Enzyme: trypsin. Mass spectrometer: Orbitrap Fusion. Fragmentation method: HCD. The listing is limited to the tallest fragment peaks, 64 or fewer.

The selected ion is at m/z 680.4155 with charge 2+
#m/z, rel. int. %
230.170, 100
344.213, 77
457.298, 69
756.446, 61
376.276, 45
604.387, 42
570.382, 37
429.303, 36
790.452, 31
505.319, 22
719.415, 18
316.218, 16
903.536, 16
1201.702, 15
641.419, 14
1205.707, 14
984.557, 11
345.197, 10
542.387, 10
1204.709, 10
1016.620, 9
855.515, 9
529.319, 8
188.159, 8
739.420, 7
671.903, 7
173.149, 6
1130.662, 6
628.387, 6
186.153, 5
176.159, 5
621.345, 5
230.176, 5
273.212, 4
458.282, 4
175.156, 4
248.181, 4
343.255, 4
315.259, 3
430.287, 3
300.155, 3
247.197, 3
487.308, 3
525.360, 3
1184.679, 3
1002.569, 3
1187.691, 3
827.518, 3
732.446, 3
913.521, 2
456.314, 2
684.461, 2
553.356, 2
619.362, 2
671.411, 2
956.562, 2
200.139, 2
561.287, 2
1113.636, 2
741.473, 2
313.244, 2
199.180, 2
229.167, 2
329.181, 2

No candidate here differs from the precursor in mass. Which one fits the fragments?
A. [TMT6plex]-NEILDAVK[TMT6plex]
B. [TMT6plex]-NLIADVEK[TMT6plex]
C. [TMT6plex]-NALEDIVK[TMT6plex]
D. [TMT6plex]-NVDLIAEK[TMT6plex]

Candidate B. b and y ions that find a matching peak: 4 for A, 14 for B, 4 for C and 6 for D.

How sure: high, 99%
Assigned peaks: 376.276 is y1 | 505.319 is y2 | 604.387 is y3 | 719.415 is y4 | 790.452 is y5 | 903.536 is y6 | 1016.620 is y7 | 344.213 is b1 | 457.298 is b2 | 570.382 is b3 | 641.419 is b4 | 756.446 is b5 | 855.515 is b6 | 984.557 is b7 | 487.308 is y2-H2O | 553.356 is b3-NH3 | 739.420 is b5-NH3 | 316.218 is a1 | 429.303 is a2 | 542.387 is a3 | 827.518 is a6 | 956.562 is a7 | 671.411 is prec-H2O²⁺ | 671.903 is prec-NH3²⁺ | 300.155 is IAD internal | 230.170 is cleaved tag